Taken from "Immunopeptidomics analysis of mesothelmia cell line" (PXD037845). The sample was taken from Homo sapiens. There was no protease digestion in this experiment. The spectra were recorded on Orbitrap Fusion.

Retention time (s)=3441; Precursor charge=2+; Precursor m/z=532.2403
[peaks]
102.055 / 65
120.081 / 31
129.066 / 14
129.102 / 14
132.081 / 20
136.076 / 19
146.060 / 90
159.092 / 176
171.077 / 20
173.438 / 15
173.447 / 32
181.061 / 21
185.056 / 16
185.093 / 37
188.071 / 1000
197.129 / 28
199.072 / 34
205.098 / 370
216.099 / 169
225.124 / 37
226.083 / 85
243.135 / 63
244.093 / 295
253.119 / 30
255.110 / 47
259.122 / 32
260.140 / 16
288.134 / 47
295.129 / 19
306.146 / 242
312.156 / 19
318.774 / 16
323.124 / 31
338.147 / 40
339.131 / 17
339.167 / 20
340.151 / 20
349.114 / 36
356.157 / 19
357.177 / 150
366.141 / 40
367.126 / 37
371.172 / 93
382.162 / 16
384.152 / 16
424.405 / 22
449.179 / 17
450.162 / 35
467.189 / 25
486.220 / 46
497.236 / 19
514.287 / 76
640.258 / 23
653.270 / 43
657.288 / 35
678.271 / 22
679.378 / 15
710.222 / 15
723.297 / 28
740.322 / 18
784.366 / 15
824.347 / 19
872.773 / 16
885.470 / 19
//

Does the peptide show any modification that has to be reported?
The answer is no.

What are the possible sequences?
- NELENGTTW [0.99]

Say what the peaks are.
y1 = 205.098, b2 = 244.093, y2 = 306.146, immonium W = 159.092, a2 = 216.099, b3 = 357.177, b2-H2O = 226.083, immonium E = 102.055, int. EL = 243.135, y2-H2O = 288.134, b4 = 486.220, int. EL-H2O = 225.124, b6 = 657.288, b6-NH3 = 640.258, b3-NH3 = 340.151, b3-H2O = 339.167, b7-H2O = 740.322